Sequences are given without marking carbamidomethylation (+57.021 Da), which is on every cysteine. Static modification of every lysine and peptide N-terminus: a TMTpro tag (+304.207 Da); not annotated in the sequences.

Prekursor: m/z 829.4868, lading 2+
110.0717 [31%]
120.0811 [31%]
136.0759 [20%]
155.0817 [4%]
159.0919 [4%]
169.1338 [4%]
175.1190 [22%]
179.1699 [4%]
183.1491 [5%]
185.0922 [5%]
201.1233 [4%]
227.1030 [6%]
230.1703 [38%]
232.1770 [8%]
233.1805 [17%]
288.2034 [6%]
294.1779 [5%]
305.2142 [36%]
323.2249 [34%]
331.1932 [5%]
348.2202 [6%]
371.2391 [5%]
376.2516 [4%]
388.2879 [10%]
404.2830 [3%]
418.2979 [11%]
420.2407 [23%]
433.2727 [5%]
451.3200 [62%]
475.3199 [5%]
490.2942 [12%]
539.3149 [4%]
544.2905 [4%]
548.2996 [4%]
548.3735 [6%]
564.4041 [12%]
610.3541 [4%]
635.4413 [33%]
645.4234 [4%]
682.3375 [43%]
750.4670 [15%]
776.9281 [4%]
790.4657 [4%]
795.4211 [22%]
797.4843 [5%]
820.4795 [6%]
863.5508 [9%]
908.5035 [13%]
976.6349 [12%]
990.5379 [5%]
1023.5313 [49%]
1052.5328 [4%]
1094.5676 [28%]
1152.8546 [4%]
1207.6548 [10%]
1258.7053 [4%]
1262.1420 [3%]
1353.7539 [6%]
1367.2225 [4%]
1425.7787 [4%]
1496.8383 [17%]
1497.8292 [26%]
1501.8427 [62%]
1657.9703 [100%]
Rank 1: DFDLLDALK - near certain, 99%
Chemical formula: C64[13C]14H126N12[15N]4O22
Precursor mass error: +0.4 ppm
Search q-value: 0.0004
From protein: Kininogen-1-like (LOC112542793, A0A9F5JC41)
Location: 427-435
Order not shown by the fragments: F2-D3
Peak identities:
Imm-F	120.08
cleaved tag	305.21
b1	420.24
y1	451.32
a2	539.31
y2	564.40
y3	635.44
b3	682.34
y4	750.47
b4	795.42
prec-H2O(2+)	820.48
y5	863.55
b5	908.50
y6	976.63
b6	1023.53
b7	1094.57
b8	1207.65
prec	1657.97

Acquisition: Species of origin: Python bivittatus. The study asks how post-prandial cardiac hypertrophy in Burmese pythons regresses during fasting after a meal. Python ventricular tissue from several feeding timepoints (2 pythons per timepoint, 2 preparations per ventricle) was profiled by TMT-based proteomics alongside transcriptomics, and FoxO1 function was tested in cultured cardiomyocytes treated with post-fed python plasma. Digestion: trypsin. The spectra were recorded on Q Exactive HF-X. Charge deconvolution was applied to those fragments whose charge was readable.